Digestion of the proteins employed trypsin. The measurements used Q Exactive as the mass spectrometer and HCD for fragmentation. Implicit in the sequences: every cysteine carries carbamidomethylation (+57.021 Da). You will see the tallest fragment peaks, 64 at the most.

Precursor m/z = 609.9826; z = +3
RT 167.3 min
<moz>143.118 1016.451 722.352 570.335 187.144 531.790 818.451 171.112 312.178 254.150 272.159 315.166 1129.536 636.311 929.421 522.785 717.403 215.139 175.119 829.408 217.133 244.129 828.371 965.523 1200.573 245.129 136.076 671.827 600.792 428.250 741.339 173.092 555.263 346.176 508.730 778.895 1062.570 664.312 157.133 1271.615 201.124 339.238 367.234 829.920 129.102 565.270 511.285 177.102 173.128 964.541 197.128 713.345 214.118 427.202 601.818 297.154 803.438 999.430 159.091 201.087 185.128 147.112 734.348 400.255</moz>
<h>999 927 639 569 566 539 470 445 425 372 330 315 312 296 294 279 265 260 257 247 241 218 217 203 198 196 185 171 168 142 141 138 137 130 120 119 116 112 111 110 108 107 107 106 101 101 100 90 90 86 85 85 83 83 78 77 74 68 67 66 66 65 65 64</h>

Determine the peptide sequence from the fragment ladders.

The neutral mass is 1826.926 Da for the 3+ precursor at m/z 609.9826.

Take water plus a proton (19.018) as the start and read the y series from the C-terminus:
y1 175.119: +156.101 = R
y2 312.178: +137.059 = H
y3 427.202: +115.024 = D
y4 555.263: +128.061 = Q
y5 741.339: +186.076 = W
y6 828.371: +87.032 = S
y7 929.421: +101.050 = T
y8 1016.451: +87.030 = S
y9 1129.536: +113.085 = L/I
y10 1200.573: +71.037 = A
y11 1271.615: +71.042 = A
Delta mass, final y ion to intact peptide (MH+): 556.32 = an open gap

b ladder (N-terminus first), start = proton (1.007):
b2 171.112: +170.105 = a gap that fits A + V, or G + L/I (order open)
b3 272.159: +101.047 = T

Given the precursor mass, the b ion at 272.159 and the y ion at 1271.615 break bonds that are 285.17 apart: a gap that fits V + W (order open)

These steps get as far as [gap 170.105]T[gap 285.17]AALSTSWQDHR, leaving the gaps open. L = Leu or Ile.

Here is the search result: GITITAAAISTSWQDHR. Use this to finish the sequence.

170.105: GI, 170.106 by calculation
285.17: ITA, 285.169 by calculation
Calculated mass 1826.928 Da; observed 1826.926 Da.

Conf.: 99%
Peak identities:
143.118	a2+
157.133	internal AI-CO
159.091	imm. W
171.112	b2+
173.092	internal TA
173.128	internal IS-CO
175.119	y1+
185.128	internal AI
187.144	internal IT-CO
197.128	internal IT-H2O
201.124	internal IS
214.118	internal AAA
215.139	internal IT
244.129	internal TAA
254.150	b3-H2O+
272.159	b3+
312.178	y2+
315.166	internal TAAA
367.234	b4-H2O+
427.202	y3+
508.730	y8++
555.263	y4+
565.270	y9++
600.792	y10++
636.311	y11++
671.827	y12++
713.345	y13-H2O++
722.352	y13++
741.339	y5+
778.895	y14++
828.371	y6+
829.408	y15++
929.421	y7+
999.430	y8-NH3+
1016.451	y8+
1129.536	y9+
1200.573	y10+
1271.615	y11+
Likely also present: GTPFTFPLGAGR, 2+, precursor 610.82. Ions: y6+ 570.335, y7+ 717.403, y8+ 818.451, y9+ 965.523, y10+ 1062.570